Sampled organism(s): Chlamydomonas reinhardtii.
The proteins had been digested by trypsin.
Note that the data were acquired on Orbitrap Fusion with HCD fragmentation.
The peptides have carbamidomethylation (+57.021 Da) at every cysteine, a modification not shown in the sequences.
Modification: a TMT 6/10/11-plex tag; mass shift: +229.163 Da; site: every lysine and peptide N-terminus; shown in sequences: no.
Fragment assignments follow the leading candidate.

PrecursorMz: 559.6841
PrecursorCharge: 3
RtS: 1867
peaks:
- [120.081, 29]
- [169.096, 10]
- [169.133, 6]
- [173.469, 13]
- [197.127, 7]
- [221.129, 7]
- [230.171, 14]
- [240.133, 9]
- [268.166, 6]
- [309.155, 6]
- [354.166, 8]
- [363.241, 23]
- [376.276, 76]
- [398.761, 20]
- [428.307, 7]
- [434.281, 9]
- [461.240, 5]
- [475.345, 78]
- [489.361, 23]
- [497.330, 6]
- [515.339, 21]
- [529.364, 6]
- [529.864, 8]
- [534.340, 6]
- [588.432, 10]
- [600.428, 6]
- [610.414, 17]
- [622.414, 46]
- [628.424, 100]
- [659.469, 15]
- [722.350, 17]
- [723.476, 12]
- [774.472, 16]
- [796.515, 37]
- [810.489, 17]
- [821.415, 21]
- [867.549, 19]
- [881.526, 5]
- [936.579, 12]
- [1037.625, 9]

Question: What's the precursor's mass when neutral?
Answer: (m/z − 1.00728) × 3 = 1676.030 Da.

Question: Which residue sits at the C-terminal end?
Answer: K, that is, lysine.

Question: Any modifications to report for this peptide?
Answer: No.

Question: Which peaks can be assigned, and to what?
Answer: [(628.424, "b4"), (475.345, "y2"), (376.276, "y1"), (622.414, "y3"), (796.515, "b6"), (120.081, "immonium F"), (515.339, "b3"), (867.549, "b7"), (810.489, "y5"), (610.414, "b4-H2O"), (230.171, "cleaved tag"), (936.579, "b8-H2O"), (169.096, "PA internal"), (1037.625, "b9-H2O"), (240.133, "PAA internal"), (428.307, "b2"), (600.428, "a4"), (497.330, "b3-H2O"), (881.526, "y6")]

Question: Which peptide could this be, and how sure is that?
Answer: VVSLPAASTFVK [very high]

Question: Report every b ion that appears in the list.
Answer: b2, b3, b4, b6 and b7.

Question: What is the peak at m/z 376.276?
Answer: The peak at m/z 376.276 is y1: the last residue (K), charge 1+.

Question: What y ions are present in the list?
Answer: y1, y2, y3, y5 and y6.

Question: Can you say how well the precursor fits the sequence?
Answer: The theoretical value, m/z 559.6832, yields a relative error of +1.6 ppm.